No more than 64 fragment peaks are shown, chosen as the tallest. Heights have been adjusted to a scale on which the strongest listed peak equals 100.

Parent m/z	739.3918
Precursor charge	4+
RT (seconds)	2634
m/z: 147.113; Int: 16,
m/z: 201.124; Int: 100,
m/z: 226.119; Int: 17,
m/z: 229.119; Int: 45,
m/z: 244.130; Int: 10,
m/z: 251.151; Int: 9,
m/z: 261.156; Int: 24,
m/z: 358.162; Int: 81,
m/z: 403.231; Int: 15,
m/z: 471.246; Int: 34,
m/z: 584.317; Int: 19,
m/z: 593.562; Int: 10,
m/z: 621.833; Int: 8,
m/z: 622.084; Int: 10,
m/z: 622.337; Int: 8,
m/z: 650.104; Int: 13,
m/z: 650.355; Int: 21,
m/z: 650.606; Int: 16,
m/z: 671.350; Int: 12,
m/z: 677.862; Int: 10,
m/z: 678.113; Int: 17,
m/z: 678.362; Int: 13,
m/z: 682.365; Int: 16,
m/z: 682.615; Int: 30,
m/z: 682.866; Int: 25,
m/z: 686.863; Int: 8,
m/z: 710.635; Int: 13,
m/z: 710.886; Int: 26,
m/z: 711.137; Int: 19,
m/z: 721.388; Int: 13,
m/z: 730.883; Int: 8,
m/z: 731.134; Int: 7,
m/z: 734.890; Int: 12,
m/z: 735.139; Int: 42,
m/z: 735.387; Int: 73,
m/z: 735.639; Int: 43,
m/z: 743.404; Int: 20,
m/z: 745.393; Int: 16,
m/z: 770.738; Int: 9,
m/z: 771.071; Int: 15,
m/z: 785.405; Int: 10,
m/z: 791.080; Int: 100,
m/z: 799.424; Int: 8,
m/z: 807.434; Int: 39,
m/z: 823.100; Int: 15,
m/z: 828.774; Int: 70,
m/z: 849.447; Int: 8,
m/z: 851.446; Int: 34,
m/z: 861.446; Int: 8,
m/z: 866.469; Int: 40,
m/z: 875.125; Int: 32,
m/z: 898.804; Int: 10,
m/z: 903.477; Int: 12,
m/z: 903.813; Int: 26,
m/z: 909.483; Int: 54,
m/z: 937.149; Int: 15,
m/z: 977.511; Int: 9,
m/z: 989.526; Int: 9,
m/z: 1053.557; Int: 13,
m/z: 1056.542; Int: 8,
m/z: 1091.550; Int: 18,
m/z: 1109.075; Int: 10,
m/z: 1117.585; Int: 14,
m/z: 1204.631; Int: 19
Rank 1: DLEILHQQNIHQLQNRLSELEAANK
Confidence: very strong, 99%
Close rivals: n/a
PTMs: none | Formula: C126H208N40O42 | Precursor mass error: +0.4 ppm | Explained intensity: 87% | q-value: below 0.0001 | Protein: Spindle assembly abnormal protein 6 homolog (SASS6, Q6UVJ0) | Observed mass: 2953.538 Da | Residues whose order the peaks leave open: Q14-E19, L20-E21
Marked peaks:
mz,ion
147.11,y1
261.16,y2
403.23,y4
686.86,y12^2
743.40,y13^2
807.43,y14^2
584.32,y15^3
989.53,y17^2
1053.56,y18^2
1117.59,y19^2
745.39,y19^3
791.08,y20^3
828.77,y21^3
866.47,y22^3
650.10,y22^4
909.48,y23^3
682.37,y23^4
710.64,y24^4
229.12,b2
358.16,b3
471.25,b4
721.39,b6
849.45,b7
977.51,b8
1091.55,b9
1204.63,b10
671.35,b11^2
770.74,b19^3
851.45,b21^3
875.13,b22^3
898.80,b23^3
244.13,y2-17
677.86,y12-18^2
1109.08,y19-17^2
201.12,a2
734.89,prec-18^4
735.14,prec-17^4
251.15,int. LH
650.36,y22^4+i
650.61,y22^4+2i
678.36,y12-18^2+i
682.62,y23^4+i
682.87,y23^4+2i
710.89,y24^4+i
711.14,y24^4+2i
735.39,prec-17^4+i
735.64,prec-17^4+2i
771.07,b19^3+i

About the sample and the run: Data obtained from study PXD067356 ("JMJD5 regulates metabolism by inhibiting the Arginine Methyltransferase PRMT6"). Species in the dataset: Homo sapiens and Mus musculus. The study asks how the dioxygenase JMJD5 acts on its targets and identifies arginine hydroxylation of ISY1, which then inhibits PRMT6. These runs analyse ISY1 in the presence of wild-type or catalytically dead JMJD5, in triplicate, presumably to detect the JMJD5-dependent hydroxylation. Sample conditions: genotype: JMJD5 catalytically dead mutant. The proteins underwent trypsin digestion. Data were collected with HCD fragmentation on Orbitrap Fusion Lumos.